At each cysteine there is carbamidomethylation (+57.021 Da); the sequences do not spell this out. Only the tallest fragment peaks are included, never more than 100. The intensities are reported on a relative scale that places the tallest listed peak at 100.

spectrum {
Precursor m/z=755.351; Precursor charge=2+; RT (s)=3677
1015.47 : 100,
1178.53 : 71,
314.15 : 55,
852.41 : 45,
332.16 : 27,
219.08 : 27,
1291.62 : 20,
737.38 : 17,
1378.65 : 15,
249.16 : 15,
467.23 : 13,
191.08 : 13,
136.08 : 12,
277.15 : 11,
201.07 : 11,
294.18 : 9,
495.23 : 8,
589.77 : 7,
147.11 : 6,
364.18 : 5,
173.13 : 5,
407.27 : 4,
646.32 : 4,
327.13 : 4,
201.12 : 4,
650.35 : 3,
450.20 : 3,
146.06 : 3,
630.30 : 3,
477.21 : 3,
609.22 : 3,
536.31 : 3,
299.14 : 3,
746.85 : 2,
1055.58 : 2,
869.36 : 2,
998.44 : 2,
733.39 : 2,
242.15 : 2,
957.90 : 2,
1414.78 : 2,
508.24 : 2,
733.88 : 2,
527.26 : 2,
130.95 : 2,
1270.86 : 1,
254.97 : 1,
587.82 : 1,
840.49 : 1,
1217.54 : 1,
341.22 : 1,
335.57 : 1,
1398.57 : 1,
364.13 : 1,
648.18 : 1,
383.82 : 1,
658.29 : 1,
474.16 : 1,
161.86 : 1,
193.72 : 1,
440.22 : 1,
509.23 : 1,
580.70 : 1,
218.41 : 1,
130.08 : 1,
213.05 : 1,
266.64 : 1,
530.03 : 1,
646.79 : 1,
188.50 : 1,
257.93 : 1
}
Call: MSLYYDSNELFK
Posterior probability: 0.99
Alternatives: none found
PTMs: none | Chemical formula: C69H100N14O22S | Bond coverage: 11 of 11 | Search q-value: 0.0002 | Protein: Pre-mRNA-splicing factor cwf11 (cwf11, O94508) | Location: 257-268
Fragment annotation: 147.11 (y1), 294.18 (y2), 407.27 (y3), 536.31 (y4), 650.35 (y5), 737.38 (y6), 852.41 (y7), 1015.47 (y8), 508.24 (y8^2+), 1178.53 (y9), 589.77 (y9^2+), 1291.62 (y10), 646.32 (y10^2+), 1378.65 (y11), 219.08 (b2), 332.16 (b3), 495.23 (b4), 658.29 (b5), 130.08 (y1-17), 277.15 (y2-17), 998.44 (y8-17), 201.07 (b2-18), 314.15 (b3-18), 477.21 (b4-18), 191.08 (a2), 467.23 (a4), 630.30 (a5), 173.13 (internal SL-28), 201.12 (internal SL), 299.14 (internal YY-28), 327.13 (internal YY), 364.18 (internal SLY), 440.22 (internal LYY), 136.08 (Imm-Y)

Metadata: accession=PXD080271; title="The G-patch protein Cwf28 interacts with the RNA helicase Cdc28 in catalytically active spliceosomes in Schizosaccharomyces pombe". Sample: Schizosaccharomyces pombe. Recorded for this sample: strain: h- cwf28-TAP::KanMX4; genotype: Cwf28 C-terminally TAP-tagged; material: tandem affinity purification eluate from cells; treatment: bait: Cwf28-TAP; medium: YE + 5S, 32 °C; extract: tandem affinity purification, tryptic digest. Digestion protease: trypsin. Acquired on LTQ Orbitrap Elite with HCD.